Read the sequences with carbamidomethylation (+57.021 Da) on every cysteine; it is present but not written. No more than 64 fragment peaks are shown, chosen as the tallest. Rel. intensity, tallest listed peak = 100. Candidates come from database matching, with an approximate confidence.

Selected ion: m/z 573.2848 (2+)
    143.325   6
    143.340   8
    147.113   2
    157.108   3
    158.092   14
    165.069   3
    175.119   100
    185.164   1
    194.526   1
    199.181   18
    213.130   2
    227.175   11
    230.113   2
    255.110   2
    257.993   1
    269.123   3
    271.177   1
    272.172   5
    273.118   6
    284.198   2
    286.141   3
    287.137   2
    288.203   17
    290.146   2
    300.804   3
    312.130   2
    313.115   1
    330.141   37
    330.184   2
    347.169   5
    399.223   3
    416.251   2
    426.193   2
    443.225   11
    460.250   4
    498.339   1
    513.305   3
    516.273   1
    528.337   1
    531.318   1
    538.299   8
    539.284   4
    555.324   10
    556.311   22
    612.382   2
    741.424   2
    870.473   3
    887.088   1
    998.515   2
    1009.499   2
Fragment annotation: 157.108 y1-H2O, 158.092 y1-NH3, 175.119 y1, 272.172 y2, 498.339 y4, 612.382 y5, 741.424 y6, 870.473 y7
Putative peptide: M[Oxidation]QEENLIPR
Certainty: very strong, 99%
Modifications: oxidation on M1
Error: +0.3 ppm
Backbone bonds with an ion: 6 of 8
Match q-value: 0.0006
Species: Rattus norvegicus
Residues whose order the peaks leave open: M1-Q2

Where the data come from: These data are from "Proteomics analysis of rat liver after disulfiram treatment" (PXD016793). Source organism: Rattus norvegicus. Sample conditions: strain: Sprague-Dawley; material: liver; treatment: none (standard diet alone); dose: 0 mg/kg body weight; medium: standard diet; time: 12 weeks. Protease for the digest: trypsin. Precursors were fragmented using HCD; instrument: Q Exactive.